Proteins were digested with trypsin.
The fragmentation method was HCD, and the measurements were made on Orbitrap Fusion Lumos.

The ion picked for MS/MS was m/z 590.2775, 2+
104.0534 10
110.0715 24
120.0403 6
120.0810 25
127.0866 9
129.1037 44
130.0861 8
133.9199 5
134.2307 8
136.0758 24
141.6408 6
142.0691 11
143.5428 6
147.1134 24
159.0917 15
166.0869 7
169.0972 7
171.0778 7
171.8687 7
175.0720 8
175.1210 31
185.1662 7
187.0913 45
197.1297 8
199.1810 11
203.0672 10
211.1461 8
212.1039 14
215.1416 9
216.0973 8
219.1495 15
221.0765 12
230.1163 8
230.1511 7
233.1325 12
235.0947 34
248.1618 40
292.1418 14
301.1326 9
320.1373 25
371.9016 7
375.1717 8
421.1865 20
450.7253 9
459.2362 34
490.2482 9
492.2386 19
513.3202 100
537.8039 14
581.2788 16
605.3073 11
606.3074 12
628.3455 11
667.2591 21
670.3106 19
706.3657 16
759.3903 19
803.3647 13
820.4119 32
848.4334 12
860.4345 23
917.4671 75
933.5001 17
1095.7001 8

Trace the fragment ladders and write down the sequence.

Precursor: m/z 590.2775; charge: 2+; neutral mass: 1178.540 Da.

Starting from water plus a proton (19.018), the y series reads from the C-terminus:
y1 147.1134: +128.0956 = K
y2 248.1618: +101.0484 = T
y4 492.2386: +244.0768 = a gap (could be D + E, or M(+15.99) + P, in either order)
y6 706.3657: +214.1271 = a gap (could be L/I + T, in either order)
y7 820.4119: +114.0462 = N
y8 917.4671: +97.0552 = P
MH+ - last y ion: 262.08 = a gap (could be D + F, or D + M(+15.99), or M + M, in either order)

From these steps alone: [262.08]PN[214.1271][244.0768]TK.

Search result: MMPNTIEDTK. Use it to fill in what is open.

Gap 262.08 -> MM (262.081)
Gap 214.1271 -> TI (214.132)
Gap 244.0768 -> ED (244.070)
Calculated mass 1178.531 Da; observed 1178.540 Da.

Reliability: very strong
Ion assignments: y8 (917.4671), y1-H2O (129.1037), y2 (248.1618), a2 (235.0947), y8++ (459.2362), y7 (820.4119), y1 (147.1134), y4 (492.2386), b6-H2O (670.3106), y6 (706.3657), prec-H2O++ (581.2788), immonium M (104.0534), y8-NH3++ (450.7253), y1-NH3 (130.0861), y2-H2O (230.1511)